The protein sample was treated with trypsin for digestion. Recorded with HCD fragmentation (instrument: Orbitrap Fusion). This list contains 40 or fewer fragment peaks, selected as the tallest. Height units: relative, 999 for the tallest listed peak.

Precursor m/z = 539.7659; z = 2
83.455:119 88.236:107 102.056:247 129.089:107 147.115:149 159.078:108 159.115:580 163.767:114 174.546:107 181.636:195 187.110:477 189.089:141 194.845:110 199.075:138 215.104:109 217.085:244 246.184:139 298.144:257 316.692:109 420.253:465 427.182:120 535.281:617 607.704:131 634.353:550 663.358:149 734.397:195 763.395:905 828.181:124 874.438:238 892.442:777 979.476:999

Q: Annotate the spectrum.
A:
- 147.115: y1
- 246.184: y2
- 420.253: y4
- 535.281: y5
- 634.353: y6
- 763.395: y7
- 892.442: y8
- 979.476: y9
- 187.110: b2
- 874.438: y8-H2O
- 298.144: b3-H2O
- 427.182: b4-H2O
- 159.115: a2
- 189.089: int. SE-CO
- 199.075: int. SE-H2O
- 215.104: int. VD
- 217.085: int. SE
- 102.056: immonium E

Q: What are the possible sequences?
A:
  VSEEVDSSVK 0.99

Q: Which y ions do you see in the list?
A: y1, y2, y4, y5, y6, y7, y8 and y9.

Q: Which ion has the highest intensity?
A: m/z 979.476 = y9; the last 9 residues (SEEVDSSVK), charge 1+.

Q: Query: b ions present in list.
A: b2.

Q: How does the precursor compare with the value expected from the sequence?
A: The calculated m/z comes out at 539.7668, for an error of -1.6 ppm.